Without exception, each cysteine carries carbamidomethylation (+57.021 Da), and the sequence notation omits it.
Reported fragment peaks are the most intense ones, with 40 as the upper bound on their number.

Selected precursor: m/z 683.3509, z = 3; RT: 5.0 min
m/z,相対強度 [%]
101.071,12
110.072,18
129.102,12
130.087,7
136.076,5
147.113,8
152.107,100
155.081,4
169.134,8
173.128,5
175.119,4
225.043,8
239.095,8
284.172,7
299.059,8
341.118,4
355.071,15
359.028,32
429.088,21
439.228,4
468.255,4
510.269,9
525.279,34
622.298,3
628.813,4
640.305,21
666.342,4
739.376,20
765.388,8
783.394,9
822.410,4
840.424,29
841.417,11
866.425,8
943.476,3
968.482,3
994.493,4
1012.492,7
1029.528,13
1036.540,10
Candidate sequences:
* TTVHATTATQK(+68.03)TVDGPSHK (prob. 90%)
Modified residues: crotonylation on K11
Formula: C87H142N26O31
Calculated mass: 2047.0334 Da
Intensity explained: 49%
Backbone bonds with an ion: 11 of 18
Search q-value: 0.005
Protein: Glyceraldehyde-3-phosphate dehydrogenase A (gapA, P0A9B4)
Species: Escherichia coli
Precursor neutral mass: 2047.031 Da
Specificity: one end was not made by the enzyme
Order not fixed by the main ion series: T1-H4, T6-A8, T9-Q10, P16-S17
Assignments: 147.113 = y1; 284.172 = y2; 468.255 = y4; 525.279 = y5; 640.305 = y6; 739.376 = y7; 840.424 = y8; 1036.540 = y9; 439.228 = b4; 510.269 = b5; 783.394 = b8; 1012.492 = b10; 129.102 = y1-H2O; 130.087 = y1-NH3; 622.298 = y6-H2O; 822.410 = y8-H2O; 765.388 = b8-H2O; 866.425 = b9-H2O; 994.493 = b10-H2O; 155.081 = internal-GP; 101.071 = Q immonium; 110.072 = H immonium

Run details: The sample originates from Escherichia coli. Whole-cell protein digested with trypsin; crotonyl-lysine peptides enriched with anti-crotonyl resin; nanoLC on a 15 cm C18 column with a 40 min gradient; NSI Q Exactive Plus MS/MS. Recorded for this sample: material: whole-cell protein; genotype: wild type; extract: crotonyl-lysine peptide enrichment. Digestion protease: trypsin. Fragmentation by HCD.